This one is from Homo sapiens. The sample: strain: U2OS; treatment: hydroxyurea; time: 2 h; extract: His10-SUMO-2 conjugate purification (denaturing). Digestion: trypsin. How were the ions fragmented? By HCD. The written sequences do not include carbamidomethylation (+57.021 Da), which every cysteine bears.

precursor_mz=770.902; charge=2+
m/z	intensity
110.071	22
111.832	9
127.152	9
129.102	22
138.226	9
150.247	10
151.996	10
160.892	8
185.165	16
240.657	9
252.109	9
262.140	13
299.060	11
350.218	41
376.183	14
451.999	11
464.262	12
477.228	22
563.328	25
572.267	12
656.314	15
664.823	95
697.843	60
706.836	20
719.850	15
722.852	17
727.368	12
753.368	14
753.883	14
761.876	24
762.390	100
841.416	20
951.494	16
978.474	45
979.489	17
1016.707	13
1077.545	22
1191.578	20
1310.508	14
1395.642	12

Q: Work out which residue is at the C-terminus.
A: It is lysine (K).

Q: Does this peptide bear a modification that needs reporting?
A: Negative.

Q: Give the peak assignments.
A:
mz,ion
262.140,y2
376.183,y3
477.228,y4
727.368,y6
841.416,y7
978.474,y8
1077.545,y9
1191.578,y10
664.823,y11²⁺
350.218,b3
464.262,b4
563.328,b5
951.494,b8
697.843,b12²⁺
129.102,y1-H2O
656.314,y11-NH3²⁺
185.165,a2
762.390,prec-NH3²⁺
252.109,int. HN
110.071,H immonium

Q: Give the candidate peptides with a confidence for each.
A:
1) LVHNVHNHITNDK - very strong, 99%

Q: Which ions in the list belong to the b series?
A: b3, b4, b5, b8 and b12.

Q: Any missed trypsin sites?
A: None present.